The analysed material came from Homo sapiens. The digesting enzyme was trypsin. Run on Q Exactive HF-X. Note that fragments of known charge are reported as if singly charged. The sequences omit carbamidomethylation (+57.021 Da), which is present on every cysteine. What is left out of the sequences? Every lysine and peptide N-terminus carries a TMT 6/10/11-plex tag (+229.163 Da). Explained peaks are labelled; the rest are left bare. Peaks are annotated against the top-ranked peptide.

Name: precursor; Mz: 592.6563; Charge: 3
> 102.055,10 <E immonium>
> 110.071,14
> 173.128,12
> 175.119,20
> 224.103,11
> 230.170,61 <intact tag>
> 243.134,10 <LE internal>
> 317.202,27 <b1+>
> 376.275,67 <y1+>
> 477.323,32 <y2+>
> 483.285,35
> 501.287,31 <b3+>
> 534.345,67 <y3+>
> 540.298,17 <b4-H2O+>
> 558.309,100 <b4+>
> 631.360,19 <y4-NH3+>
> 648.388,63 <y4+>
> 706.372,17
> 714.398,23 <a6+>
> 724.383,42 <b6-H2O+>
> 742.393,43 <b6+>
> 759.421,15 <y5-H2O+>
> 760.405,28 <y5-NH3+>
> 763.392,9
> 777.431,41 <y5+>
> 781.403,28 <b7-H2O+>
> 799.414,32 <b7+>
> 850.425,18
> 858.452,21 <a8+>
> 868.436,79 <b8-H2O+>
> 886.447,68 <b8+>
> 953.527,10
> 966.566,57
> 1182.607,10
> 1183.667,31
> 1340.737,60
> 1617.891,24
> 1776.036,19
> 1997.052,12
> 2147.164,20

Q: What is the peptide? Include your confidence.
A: SPSGPSGSLENGTK
How sure: 99%